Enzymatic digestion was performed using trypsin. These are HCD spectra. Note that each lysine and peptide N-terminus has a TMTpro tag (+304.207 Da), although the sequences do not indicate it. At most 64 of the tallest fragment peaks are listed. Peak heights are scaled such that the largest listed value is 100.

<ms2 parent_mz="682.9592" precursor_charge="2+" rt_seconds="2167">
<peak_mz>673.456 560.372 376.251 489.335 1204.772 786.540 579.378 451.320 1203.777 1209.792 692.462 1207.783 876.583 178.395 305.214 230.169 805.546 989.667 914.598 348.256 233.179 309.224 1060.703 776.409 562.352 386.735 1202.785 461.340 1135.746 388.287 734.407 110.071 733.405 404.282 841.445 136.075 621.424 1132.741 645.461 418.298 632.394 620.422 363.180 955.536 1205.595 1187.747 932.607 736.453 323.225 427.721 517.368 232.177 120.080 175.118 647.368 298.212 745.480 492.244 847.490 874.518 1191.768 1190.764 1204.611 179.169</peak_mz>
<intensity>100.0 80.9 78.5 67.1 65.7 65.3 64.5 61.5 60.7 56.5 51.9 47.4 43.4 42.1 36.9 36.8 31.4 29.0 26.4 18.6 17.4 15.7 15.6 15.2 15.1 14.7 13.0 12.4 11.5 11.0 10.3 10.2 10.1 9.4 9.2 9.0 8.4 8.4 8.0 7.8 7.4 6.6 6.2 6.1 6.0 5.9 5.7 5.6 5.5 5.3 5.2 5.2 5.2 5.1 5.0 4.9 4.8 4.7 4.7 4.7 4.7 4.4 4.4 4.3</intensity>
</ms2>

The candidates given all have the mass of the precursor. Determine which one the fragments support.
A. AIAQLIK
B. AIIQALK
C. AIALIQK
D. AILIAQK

C; AIALIQK.

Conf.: firm
Marked peaks:
298.212	int. IAL
305.214	cleaved tag
348.256	a1
376.251	b1
451.320	y1
461.340	a2
489.335	b2
560.372	b3
562.352	y2-17
579.378	y2
645.461	a4
673.456	b4
692.462	y3
786.540	b5
805.546	y4
876.583	y5
914.598	b6
989.667	y6